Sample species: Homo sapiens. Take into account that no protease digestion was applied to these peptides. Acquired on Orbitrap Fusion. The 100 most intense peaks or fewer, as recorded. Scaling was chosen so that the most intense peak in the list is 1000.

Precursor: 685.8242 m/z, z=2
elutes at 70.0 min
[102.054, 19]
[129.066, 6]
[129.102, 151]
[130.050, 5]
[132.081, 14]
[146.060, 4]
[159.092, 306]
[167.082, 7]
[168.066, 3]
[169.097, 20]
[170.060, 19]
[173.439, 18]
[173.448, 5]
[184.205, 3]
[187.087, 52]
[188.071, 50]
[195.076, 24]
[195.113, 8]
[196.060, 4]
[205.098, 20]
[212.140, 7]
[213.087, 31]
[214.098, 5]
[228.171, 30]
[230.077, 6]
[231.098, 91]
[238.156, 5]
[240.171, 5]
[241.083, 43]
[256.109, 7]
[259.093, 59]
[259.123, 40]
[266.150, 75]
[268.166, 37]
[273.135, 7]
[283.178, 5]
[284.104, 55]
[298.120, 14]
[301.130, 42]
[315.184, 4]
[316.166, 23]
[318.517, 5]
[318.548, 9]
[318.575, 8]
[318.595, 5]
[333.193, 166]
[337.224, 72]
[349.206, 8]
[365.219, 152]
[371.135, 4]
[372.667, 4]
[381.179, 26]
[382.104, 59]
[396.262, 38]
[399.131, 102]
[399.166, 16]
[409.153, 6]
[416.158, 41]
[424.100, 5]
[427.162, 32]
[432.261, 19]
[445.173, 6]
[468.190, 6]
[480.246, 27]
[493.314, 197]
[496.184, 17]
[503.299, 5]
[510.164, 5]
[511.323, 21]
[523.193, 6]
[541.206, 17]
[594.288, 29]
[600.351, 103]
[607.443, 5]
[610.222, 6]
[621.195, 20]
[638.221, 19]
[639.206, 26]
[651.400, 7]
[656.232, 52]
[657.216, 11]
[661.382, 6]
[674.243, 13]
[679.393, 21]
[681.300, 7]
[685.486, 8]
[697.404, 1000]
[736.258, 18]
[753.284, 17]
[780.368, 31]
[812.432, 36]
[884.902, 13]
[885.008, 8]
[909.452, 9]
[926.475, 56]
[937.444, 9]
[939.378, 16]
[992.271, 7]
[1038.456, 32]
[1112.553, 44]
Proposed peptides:
  EEWNDPPAVKW - 99%
Mass error: +2.6 ppm
Share of listed intensity explained: 73%
Bonds covered: 9 of 10
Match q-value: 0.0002
From protein: Exostosin-2 (EXT2, Q93063)
Protein positions: 427-437
Taxon: Homo sapiens
Order not shown by the fragments: none
Peak labels: 205.098 y1, 333.193 y2, 432.261 y3, 503.299 y4, 600.351 y5, 697.404 y6, 349.206 y6^2+, 812.432 y7, 926.475 y8, 1112.553 y9, 259.093 b2, 445.173 b3, 674.243 b5, 939.378 b8, 1038.456 b9, 187.087 y1-H2O, 315.184 y2-H2O, 316.166 y2-NH3, 909.452 y8-NH3, 241.083 b2-H2O, 427.162 b3-H2O, 541.206 b4-H2O, 656.232 b5-H2O, 657.216 b5-NH3, 753.284 b6-H2O, 102.054 a1, 231.098 a2, 169.097 int PA, 195.113 int PP, 213.087 int DP, 228.171 int VK, 230.077 int ND, 266.150 int PPA, 268.166 int PAV, 273.135 int WN-CO, 301.130 int WN, 365.219 int PPAV, 381.179 int DPPA, 396.262 int PAVK, 416.158 int WND, 493.314 int PPAVK, 159.092 immonium W